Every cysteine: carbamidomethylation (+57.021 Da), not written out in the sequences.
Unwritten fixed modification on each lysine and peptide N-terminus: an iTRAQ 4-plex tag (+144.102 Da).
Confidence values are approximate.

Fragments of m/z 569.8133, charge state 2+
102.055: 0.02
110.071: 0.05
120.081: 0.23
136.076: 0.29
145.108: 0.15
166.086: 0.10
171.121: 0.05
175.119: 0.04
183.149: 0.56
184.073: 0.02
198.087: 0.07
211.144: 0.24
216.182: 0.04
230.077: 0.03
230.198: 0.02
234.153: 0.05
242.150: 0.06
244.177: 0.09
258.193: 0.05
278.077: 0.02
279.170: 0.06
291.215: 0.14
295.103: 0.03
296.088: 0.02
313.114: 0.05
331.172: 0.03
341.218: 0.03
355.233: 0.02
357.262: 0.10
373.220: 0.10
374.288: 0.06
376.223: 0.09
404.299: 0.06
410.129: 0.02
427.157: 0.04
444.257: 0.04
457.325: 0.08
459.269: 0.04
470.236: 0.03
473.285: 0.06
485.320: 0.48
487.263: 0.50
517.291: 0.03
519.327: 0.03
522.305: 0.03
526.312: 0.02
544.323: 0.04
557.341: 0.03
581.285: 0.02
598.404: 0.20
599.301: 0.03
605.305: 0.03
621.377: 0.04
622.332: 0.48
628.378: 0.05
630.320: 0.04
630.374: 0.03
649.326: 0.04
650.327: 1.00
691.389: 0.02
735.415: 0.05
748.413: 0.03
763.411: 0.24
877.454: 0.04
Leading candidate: IDNYIPIF
P(correct): 0.90
Other possibilities: none close
Mods: only the fixed ones
Calculated mass: 1137.6192 Da
Precursor mass error: -6.3 ppm
Protein: V-type proton ATPase subunit d 1 (Atp6v0d1, P51863)
Protein's organism: Mus musculus
Neutral mass: 1137.612 Da
Order not shown by the fragments: none
Peaks accounted for:
* 120.081 = imm(F)
* 136.076 = imm(Y)
* 145.108 = intact tag
* 166.086 = y1
* 183.149 = internal IP-CO
* 211.144 = internal IP
* 230.077 = internal DN
* 230.198 = a1
* 258.193 = b1
* 279.170 = y2
* 373.220 = b2
* 376.223 = y3
* 459.269 = a3
* 470.236 = b3-NH3
* 487.263 = b3
* 622.332 = a4
* 650.327 = b4
* 735.415 = a5
* 763.411 = b5

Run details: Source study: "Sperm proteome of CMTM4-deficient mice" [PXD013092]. Organism of origin: Mus musculus. Digestion enzyme: trypsin. Measured on Q Exactive.